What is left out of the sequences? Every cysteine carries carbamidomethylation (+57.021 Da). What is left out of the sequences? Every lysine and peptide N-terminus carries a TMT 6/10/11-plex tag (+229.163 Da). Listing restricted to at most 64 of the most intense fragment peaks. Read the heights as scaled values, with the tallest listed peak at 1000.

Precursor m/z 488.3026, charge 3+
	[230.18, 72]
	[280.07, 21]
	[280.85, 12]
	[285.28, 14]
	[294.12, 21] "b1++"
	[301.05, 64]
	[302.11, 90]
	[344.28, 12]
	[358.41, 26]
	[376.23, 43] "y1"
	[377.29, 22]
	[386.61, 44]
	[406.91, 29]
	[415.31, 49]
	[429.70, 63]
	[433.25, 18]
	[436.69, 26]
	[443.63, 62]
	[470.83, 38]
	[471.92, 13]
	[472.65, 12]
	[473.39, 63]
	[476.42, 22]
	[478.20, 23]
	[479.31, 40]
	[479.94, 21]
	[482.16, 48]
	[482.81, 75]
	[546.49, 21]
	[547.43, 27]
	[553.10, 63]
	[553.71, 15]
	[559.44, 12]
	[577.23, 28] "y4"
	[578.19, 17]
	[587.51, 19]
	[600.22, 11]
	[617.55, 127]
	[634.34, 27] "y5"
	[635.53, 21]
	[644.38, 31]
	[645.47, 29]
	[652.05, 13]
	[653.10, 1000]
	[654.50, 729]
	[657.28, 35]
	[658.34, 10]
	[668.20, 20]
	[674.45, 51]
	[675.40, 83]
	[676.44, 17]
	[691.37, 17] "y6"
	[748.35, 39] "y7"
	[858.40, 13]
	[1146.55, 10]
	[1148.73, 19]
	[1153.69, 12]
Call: KQGGGSGGK (confident)
Mods: only the fixed ones; Calculated monoisotopic mass: 1461.8872 Da; Explained intensity: 5%; Cleavages seen: 6 of 8; Protein match: Vacuolar protein sorting-associated protein 33A (Vps33a, Q9D2N9); Position in protein: 272-280; Taxon: Mus musculus; Measured neutral mass: 1461.886 Da; Order not fixed by the main ion series: S6-G8

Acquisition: Species listed for the study: Homo sapiens and Mus musculus. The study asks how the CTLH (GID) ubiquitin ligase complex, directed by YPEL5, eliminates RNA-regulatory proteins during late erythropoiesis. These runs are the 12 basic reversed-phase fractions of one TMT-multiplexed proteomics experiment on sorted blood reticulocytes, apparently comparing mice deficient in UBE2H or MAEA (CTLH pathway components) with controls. Conditions of this sample: material: sorted blood reticulocytes; method: TMT multiplexed, SPS-MS3 with FAIMS; fraction: BPRP fraction 01. Protease used: trypsin. Tandem mass spectra were obtained by CID. MS2 resolution: low (0.5 m/z tolerance).